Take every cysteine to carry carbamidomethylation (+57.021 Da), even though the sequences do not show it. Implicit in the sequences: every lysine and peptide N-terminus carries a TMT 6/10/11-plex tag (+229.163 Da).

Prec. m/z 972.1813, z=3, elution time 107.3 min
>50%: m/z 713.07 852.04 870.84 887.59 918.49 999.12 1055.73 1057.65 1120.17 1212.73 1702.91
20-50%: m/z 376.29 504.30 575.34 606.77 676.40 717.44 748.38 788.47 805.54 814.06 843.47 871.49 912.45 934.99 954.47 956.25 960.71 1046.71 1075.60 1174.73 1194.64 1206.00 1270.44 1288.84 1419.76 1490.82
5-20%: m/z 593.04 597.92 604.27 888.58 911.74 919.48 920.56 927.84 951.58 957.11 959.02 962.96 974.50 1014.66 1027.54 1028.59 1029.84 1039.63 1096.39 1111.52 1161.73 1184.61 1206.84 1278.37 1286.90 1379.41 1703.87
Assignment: LSSSLAVSTHPDAMNQQLETAQK
Certainty: very strong, 99%
PTMs: only the fixed ones
Formula: C118[13C]8H210N32[15N]2O42S
Precursor error: -1.7 ppm
Source protein: Dystonin (DST, Q03001)
Protein positions: 4759-4781
Observed mass: 2913.522 Da
Order not shown by the fragments: P11-D12
Marked peaks:
y1	376.29
y2	504.30
y3	575.34
b4	604.27
b10 2+	606.77
y4	676.40
b12 2+	713.07
b5	717.44
b13 2+	748.38
b6	788.47
y5	805.54
b14 2+	814.06
y13 2+	852.04
b15 2+	870.84
b7	887.59
b7 isotope	888.58
y14-H2O 2+	911.74
y6	918.49
y6 isotope	919.48
b16 2+	934.99
b8	974.50
b17 2+	999.12
y16 2+	1014.66
y7	1046.71
b18 2+	1055.73
b9-H2O	1057.65
b9	1075.60
b19 2+	1120.17
b20-H2O 2+	1161.73
y8	1174.73
b21 2+	1206.00
b10	1212.73
b22 2+	1270.44
y22 2+	1286.90
y9	1288.84
y10	1419.76
y11	1490.82
y13	1702.91
y13 isotope	1703.87

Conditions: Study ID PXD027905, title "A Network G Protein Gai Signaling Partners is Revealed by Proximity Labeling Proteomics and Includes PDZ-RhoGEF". Species of origin: Homo sapiens. The peptides result from digestion with trypsin. MS instrument: Orbitrap Fusion | fragmentation: CID. Fragment masses are of low resolution, good to about 0.5 m/z.